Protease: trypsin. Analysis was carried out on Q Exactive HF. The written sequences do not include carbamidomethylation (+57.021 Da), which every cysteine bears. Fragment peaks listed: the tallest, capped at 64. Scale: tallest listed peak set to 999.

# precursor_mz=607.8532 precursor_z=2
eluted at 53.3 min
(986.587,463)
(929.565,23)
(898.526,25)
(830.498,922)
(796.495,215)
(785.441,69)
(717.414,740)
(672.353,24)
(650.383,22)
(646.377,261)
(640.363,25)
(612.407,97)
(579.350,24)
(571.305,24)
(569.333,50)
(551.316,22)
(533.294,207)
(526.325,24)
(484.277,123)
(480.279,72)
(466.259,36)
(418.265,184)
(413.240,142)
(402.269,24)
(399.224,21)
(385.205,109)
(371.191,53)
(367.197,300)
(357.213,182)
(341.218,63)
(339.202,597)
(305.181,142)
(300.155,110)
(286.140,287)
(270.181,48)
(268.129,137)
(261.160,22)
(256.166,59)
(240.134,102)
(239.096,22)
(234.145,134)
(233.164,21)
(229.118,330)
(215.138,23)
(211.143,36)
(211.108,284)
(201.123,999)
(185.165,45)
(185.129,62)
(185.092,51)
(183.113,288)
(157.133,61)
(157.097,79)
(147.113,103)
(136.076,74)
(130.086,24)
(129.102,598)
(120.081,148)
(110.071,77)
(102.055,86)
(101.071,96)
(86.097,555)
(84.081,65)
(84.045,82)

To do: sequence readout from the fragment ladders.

Since the precursor at m/z 607.8532 has charge 2+, its neutral mass is 1213.692 Da.

y ions read from the C-terminal end; the starting point is water plus a proton (19.018):
y1 147.113: +128.095 = K
y2 234.145: +87.032 = S
y3 305.181: +71.036 = A
y4 418.265: +113.084 = L/I
y5 533.294: +115.029 = D
y6 646.377: +113.083 = L/I
y7 717.414: +71.037 = A
y8 830.498: +113.084 = L/I
y9 929.565: +99.067 = V
y10 986.587: +57.022 = G
Subtract the last y ion from the whole peptide (MH+): 228.11 = tentatively D + L/I, or E + V, or M + P, order unknown

The b-ion series, read from the N-terminus, with a start of 1.007 (one proton):
b2 229.118: +228.111 = tentatively D + L/I, or E + V, or M + P, order unknown
b3 286.140: +57.022 = G
b4 385.205: +99.065 = V
b6 569.333: +184.128 = tentatively A + L/I, order unknown

So far the sequence reads (228.111 Da)GVLALDLASK, with masses in place of the unread parts. Mass does not tell L from I, so L stands for either.

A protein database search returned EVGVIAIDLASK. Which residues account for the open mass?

228.111 Da is EV, whose residues add up to 228.111.
Peptide mass: 1213.692 Da (calculated).

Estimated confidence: 99%
Fragment matches: a2 201.123, y8 830.498, y7 717.414, y1-H2O 129.102, immonium L/I 86.097, y10 986.587, b2 229.118, b4-H2O 367.197, b3 286.140, b2-H2O 211.108, y6 646.377, y5 533.294, y4 418.265, a4 357.213, int. IAID 413.240, y3 305.181, b3-H2O 268.129, y2 234.145, int. AID 300.155, b4 385.205, y1 147.113, a1 102.055, immonium E-H2O 84.045, int. VG 157.097, b5-H2O 480.279, immonium K-NH3 84.081, int. GVIA 341.218, int. IA 185.129, int. IA-CO 157.133, int. VGV 256.166, b6 569.333, int. GVI 270.181, y1-NH3 130.086, y9 929.565, b6-H2O 551.316